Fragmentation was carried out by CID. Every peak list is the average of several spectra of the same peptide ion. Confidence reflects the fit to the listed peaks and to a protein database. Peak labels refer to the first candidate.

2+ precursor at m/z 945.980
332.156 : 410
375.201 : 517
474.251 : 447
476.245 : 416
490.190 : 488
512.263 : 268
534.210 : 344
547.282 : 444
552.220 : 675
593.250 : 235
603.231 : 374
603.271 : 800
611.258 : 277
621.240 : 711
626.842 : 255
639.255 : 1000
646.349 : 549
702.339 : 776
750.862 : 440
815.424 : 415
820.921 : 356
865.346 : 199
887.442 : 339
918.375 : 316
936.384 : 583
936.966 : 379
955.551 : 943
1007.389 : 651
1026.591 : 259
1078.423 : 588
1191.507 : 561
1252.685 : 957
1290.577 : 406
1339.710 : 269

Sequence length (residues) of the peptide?
Number of residues: 18.

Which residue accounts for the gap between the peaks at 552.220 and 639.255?
For a gap of 87.035, the match is serine (S), with residue mass 87.032.

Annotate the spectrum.
m/z 639.255: b6
m/z 1252.685: y12
m/z 955.551: y9
m/z 621.240: b6-H2O
m/z 552.220: b5
m/z 936.384: b9
m/z 646.349: y6
m/z 375.201: y3
m/z 547.282: y5
m/z 476.245: y4
m/z 332.156: b3-H2O
m/z 936.966: precursor-H2O 2+
m/z 820.921: y16 2+
m/z 534.210: b5-H2O
m/z 918.375: b9-H2O
m/z 611.258: a6
m/z 1339.710: y13
m/z 1026.591: y10
m/z 626.842: y12 2+
m/z 865.346: b8

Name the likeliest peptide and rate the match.
YSVSDSPEAPLVVATPMK [99%]

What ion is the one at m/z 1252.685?
m/z 1252.685 is assigned as y12, that is, the last 12 residues (PEAPLVVATPMK), charge 1+.